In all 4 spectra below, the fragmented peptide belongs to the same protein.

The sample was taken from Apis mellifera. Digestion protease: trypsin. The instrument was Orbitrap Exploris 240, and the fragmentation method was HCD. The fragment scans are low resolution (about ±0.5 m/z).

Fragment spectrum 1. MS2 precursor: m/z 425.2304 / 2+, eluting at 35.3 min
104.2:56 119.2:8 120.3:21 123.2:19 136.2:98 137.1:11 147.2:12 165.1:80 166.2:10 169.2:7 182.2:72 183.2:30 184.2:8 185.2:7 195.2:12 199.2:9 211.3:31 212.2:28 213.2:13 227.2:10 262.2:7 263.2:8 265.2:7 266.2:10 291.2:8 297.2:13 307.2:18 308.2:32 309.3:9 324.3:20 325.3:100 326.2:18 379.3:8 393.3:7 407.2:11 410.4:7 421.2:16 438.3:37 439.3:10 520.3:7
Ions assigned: 325.3: b3 | 136.2: imm(Y) | 182.2: y1 | 104.2: imm(M) | 438.3: b4 | 308.2: b3-NH3 | 307.2: b3-H2O | 421.2: b4-NH3 | 297.2: a3 | 195.2: b2-NH3 | 439.3: b4 13C | 520.3: b5-NH3 | 410.4: a4
Putative IDs:
#1 NPIIVMY (95%)

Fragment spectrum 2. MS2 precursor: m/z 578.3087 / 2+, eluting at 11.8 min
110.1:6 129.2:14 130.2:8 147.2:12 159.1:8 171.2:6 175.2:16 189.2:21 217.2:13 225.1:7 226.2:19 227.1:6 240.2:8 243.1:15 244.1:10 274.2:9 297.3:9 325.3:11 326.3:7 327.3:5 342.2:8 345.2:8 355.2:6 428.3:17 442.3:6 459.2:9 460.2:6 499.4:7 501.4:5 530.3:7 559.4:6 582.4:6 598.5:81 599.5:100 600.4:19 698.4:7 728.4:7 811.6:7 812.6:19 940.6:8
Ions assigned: 598.5: y6 | 189.2: a2 | 175.2: y1 | 217.2: b2 | 459.2: b4 | 274.2: y2 | 345.2: b3 | 530.3: a5 | 811.6: y8 | 442.3: b4-NH3 | 501.4: y5
Putative IDs:
#1 SEQNVPGAVVR (99%)

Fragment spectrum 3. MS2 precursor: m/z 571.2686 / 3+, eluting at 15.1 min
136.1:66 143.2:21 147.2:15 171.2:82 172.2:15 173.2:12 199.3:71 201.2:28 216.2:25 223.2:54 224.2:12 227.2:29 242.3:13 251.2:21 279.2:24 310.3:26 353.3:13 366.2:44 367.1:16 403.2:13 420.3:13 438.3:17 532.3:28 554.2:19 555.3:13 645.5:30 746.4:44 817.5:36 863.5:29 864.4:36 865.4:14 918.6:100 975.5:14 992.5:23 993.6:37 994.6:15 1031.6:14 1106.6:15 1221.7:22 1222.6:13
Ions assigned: 171.2: b2 | 136.1: imm(Y) | 863.5: y7 | 310.3: y2 | 992.5: y8 | 143.2: a2 | 438.3: y3 | 147.2: y1 | 975.5: y8-NH3 | 420.3: y3-H2O | 242.3: b3
Putative IDs:
#1 LGASYDIESNSHQYK (99%)

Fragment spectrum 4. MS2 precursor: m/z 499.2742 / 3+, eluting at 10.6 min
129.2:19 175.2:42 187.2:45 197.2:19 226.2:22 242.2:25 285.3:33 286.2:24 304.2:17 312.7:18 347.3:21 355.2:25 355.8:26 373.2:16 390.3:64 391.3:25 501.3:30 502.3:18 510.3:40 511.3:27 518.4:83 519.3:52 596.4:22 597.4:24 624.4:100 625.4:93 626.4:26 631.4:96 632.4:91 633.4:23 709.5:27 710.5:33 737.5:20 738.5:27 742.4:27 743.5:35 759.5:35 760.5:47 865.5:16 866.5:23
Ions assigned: 624.4: b6 | 631.4: y5 | 518.4: y4 | 390.3: y3 | 175.2: y1 | 510.3: b5 | 759.5: y6 | 285.3: b3 | 501.3: y4-NH3 | 742.4: y6-NH3 | 597.4: b11^2 or y10-H2O^2 | 737.5: b7 | 129.2: b2 | 312.7: b6^2 | 865.5: b8 | 373.2: y3-NH3
Putative IDs:
#1 AGRPQNLQLQSQR (99%)

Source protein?
Hexamerin 110 (Hex110, A0A7M6UMR7).

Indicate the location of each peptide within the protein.
LGASYDIESNSHQYK (55-69), NPIIVMY (70-76), AGRPQNLQLQSQR (324-336), SEQNVPGAVVR (526-536).

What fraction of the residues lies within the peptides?
Together they cover 46 out of 1010 residues (5%).